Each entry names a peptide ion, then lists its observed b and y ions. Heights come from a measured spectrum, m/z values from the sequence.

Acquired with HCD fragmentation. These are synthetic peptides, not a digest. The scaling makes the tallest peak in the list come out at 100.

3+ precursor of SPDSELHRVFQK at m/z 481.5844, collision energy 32
147.113 | 25 <y1>
185.092 | 22 <b2>
275.171 | 3 <y2>
300.119 | 7 <b3>
339.208 | 2 <y5(2+)>
407.738 | 5 <y6(2+)>
422.240 | 5 <y3>
461.723 | 2 <b8(2+)>
464.280 | 8 <y7(2+)>
528.801 | 5 <y8(2+)>
572.317 | 41 <y9(2+)>
584.791 | 5 <b10(2+)>
629.831 | 100 <y10(2+)>
648.820 | 4 <b11(2+)>
677.409 | 5 <y5>
678.357 | 23 <y11(2+)>
814.468 | 6 <y6>

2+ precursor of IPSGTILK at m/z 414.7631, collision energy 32
147.113 | 18 <y1>
211.144 | 5 <b2>
260.197 | 12 <y2>
298.176 | 1 <b3>
355.198 | 1 <b4>
358.221 | 100 <y7(2+)>
373.281 | 4 <y3>
456.245 | 15 <b5>
474.329 | 2 <y4>
531.350 | 12 <y5>
569.329 | 8 <b6>
618.382 | 50 <y6>
715.435 | 39 <y7>

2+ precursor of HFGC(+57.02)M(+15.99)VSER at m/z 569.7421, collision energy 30
175.119 | 23 <y1>
285.135 | 100 <b2>
391.194 | 5 <y3>
501.213 | 14 <y8(2+)>
637.297 | 4 <y5>
748.291 | 4 <b6>
797.328 | 8 <y6>
854.349 | 94 <y7>
1001.418 | 59 <y8>

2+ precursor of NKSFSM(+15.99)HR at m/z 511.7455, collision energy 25
175.119 | 8 <y1>
243.145 | 29 <b2>
330.177 | 13 <b3>
390.677 | 1 <y6(2+)>
454.724 | 19 <y7(2+)>
459.213 | 3 <y3>
477.246 | 4 <b4>
546.245 | 12 <y4>
693.314 | 29 <y5>
711.313 | 1 <b6>
780.346 | 100 <y6>
848.372 | 5 <b7>

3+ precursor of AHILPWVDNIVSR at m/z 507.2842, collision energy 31
175.119 | 14 <y1>
209.103 | 18 <b2>
262.151 | 17 <y2>
322.187 | 41 <b3>
359.705 | 10 <b6(2+)>
361.219 | 70 <y3>
409.240 | 1 <b7(2+)>
435.271 | 55 <b4>
474.303 | 21 <y4>
523.775 | 1 <b9(2+)>
532.324 | 22 <b5>
543.291 | 2 <y9(2+)>
580.317 | 2 <b10(2+)>
588.346 | 39 <y5>
703.373 | 100 <y6>
718.404 | 56 <b6>
802.442 | 21 <y7>
817.472 | 7 <b7>
932.499 | 6 <b8>
1046.542 | 11 <b9>

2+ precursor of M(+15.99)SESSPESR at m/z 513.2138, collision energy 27
235.075 | 87 <b2>
262.151 | 26 <y2>
364.117 | 54 <b3>
488.246 | 93 <y4>
575.278 | 50 <y5>
662.310 | 100 <y6>
791.353 | 68 <y7>
878.385 | 24 <y8>

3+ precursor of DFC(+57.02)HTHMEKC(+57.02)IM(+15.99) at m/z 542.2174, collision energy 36
166.053 | 100 <y1>
263.103 | 18 <b2>
279.137 | 27 <y2>
399.653 | 14 <b6(2+)>
414.177 | 3 <y6(2+)>
423.133 | 7 <b3>
439.168 | 15 <y3>
465.173 | 3 <b7(2+)>
482.706 | 12 <y7(2+)>
529.695 | 6 <b8(2+)>
533.230 | 17 <y8(2+)>
560.192 | 5 <b4>
567.263 | 16 <y4>
593.742 | 10 <b9(2+)>
601.759 | 26 <y9(2+)>
661.240 | 8 <b5>
673.757 | 25 <b10(2+)>
681.775 | 48 <y10(2+)>
696.305 | 16 <y5>
730.299 | 3 <b11(2+)>
755.309 | 3 <y11(2+)>
798.299 | 8 <b6>
827.346 | 17 <y6>
929.339 | 3 <b7>
964.405 | 9 <y7>
1058.382 | 4 <b8>
1065.453 | 6 <y8>
1186.477 | 2 <b9>

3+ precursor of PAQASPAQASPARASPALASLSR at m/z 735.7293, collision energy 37
169.097 | 33 <b2>
175.119 | 46 <y1>
297.156 | 56 <b3>
368.193 | 15 <b4>
455.225 | 9 <b5>
648.873 | 9 <y13(2+)>
692.389 | 9 <y14(2+)>
727.907 | 13 <y15(2+)>
791.937 | 11 <y16(2+)>
814.478 | 7 <y8>
827.455 | 13 <y17(2+)>
875.982 | 100 <y18(2+)>
919.498 | 43 <y19(2+)>
955.016 | 52 <y20(2+)>
972.518 | 6 <b21(2+)>
972.547 | 6 <y10>
1019.045 | 22 <y21(2+)>
1054.564 | 22 <y22(2+)>

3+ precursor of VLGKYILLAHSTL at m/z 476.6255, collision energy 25
132.102 | 18 <y1>
213.160 | 47 <b2>
233.150 | 8 <y2>
320.182 | 4 <y3>
321.184 | 12 <y6(2+)>
337.715 | 3 <b6(2+)>
377.727 | 7 <y7(2+)>
394.257 | 6 <b7(2+)>
398.276 | 5 <b4>
434.269 | 23 <y8(2+)>
457.241 | 32 <y4>
528.278 | 55 <y5>
554.847 | 8 <b10(2+)>
561.340 | 15 <b5>
579.848 | 8 <y10(2+)>
598.364 | 8 <b11(2+)>
608.358 | 100 <y11(2+)>
641.362 | 81 <y6>
648.887 | 11 <b12(2+)>
664.900 | 85 <y12(2+)>
674.424 | 62 <b6>
754.446 | 49 <y7>
787.508 | 27 <b7>
867.530 | 20 <y8>
971.629 | 5 <b9>
1030.593 | 33 <y9>

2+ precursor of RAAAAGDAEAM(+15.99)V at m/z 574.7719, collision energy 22
118.086 | 1 <y1>
228.146 | 1 <b2>
265.122 | 37 <y2>
299.183 | 2 <b3>
336.159 | 17 <y3>
342.675 | 1 <b8(2+)>
370.220 | 3 <b4>
407.196 | 11 <b9(2+)>
441.257 | 5 <b5>
442.715 | 55 <b10(2+)>
465.201 | 2 <y4>
498.278 | 1 <b6>
516.232 | 100 <b11(2+)>
536.238 | 2 <y5>
613.305 | 5 <b7>
651.265 | 1 <y6>
684.342 | 8 <b8>
708.287 | 2 <y7>
779.324 | 1 <y8>
813.385 | 22 <b9>
850.361 | 1 <y9>
884.422 | 41 <b10>
921.398 | 1 <y10>
1031.458 | 5 <b11>